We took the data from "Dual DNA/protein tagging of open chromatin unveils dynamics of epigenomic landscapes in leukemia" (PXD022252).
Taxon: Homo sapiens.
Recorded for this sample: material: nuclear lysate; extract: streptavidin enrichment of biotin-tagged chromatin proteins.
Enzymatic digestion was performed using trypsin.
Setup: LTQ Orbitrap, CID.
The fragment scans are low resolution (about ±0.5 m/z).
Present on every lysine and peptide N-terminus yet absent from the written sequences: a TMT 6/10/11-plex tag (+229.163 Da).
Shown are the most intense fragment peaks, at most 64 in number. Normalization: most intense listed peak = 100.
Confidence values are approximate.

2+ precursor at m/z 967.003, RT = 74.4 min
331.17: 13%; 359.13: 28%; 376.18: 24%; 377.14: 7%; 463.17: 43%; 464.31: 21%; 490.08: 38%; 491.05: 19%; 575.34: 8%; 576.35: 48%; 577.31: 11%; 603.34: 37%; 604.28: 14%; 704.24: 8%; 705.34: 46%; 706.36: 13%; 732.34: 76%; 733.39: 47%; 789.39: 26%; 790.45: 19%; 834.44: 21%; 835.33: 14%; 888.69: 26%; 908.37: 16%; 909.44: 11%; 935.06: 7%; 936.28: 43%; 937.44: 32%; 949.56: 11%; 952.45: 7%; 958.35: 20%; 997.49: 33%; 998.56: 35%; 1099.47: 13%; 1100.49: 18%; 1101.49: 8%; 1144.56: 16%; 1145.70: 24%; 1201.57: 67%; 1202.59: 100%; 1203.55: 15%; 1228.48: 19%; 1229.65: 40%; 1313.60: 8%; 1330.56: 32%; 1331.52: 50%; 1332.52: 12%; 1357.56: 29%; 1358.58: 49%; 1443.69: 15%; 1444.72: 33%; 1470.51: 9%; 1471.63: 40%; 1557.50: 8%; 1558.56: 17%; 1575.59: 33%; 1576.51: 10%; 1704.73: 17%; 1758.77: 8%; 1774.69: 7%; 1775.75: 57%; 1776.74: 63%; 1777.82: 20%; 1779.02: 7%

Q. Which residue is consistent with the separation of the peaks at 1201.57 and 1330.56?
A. Peak-to-peak difference 128.99; matches glutamate (E), residue mass 129.04.

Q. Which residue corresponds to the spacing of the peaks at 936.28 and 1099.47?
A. The step is 163.19; tyrosine (Y) has residue mass 163.06 and matches it.

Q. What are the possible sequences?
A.
#1 EMLEGFYEEISK	0.99

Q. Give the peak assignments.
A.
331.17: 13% a1; 359.13: 28% b1; 376.18: 24% y1; 377.14: 7% y1 iso1; 463.17: 43% y2; 464.31: 21% n/a; 490.08: 38% b2; 491.05: 19% n/a; 575.34: 8% a3; 576.35: 48% y3; 577.31: 11% y3 iso1; 603.34: 37% b3; 604.28: 14% b3 iso1; 704.24: 8% a4; 705.34: 46% y4; 706.36: 13% y4 iso1; 732.34: 76% b4; 733.39: 47% b4 iso1; 789.39: 26% b5; 790.45: 19% n/a; 834.44: 21% y5; 835.33: 14% y5 iso1; 888.69: 26% n/a; 908.37: 16% a6; 909.44: 11% n/a; 935.06: 7% n/a; 936.28: 43% b6; 937.44: 32% b6 iso1; 949.56: 11% n/a; 952.45: 7% n/a; 958.35: 20% n/a; 997.49: 33% y6; 998.56: 35% n/a; 1099.47: 13% b7; 1100.49: 18% n/a; 1101.49: 8% n/a; 1144.56: 16% y7; 1145.70: 24% n/a; 1201.57: 67% y8; 1202.59: 100% n/a; 1203.55: 15% n/a; 1228.48: 19% b8; 1229.65: 40% n/a; 1313.60: 8% y9-NH3; 1330.56: 32% y9; 1331.52: 50% n/a; 1332.52: 12% n/a; 1357.56: 29% b9; 1358.58: 49% n/a; 1443.69: 15% y10; 1444.72: 33% n/a; 1470.51: 9% b10; 1471.63: 40% n/a; 1557.50: 8% b11; 1558.56: 17% n/a; 1575.59: 33% n/a; 1576.51: 10% n/a; 1704.73: 17% n/a; 1758.77: 8% n/a; 1774.69: 7% n/a; 1775.75: 57% n/a; 1776.74: 63% n/a; 1777.82: 20% n/a; 1779.02: 7% n/a

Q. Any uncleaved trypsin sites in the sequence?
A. Missed cleavages: none.

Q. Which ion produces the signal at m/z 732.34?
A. The peak at m/z 732.34 comes from b4, that is, the first 4 residues (EMLE), charge 1+.

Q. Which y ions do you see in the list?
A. y1, y2, y3, y4, y5, y6, y7, y8, y9 and y10.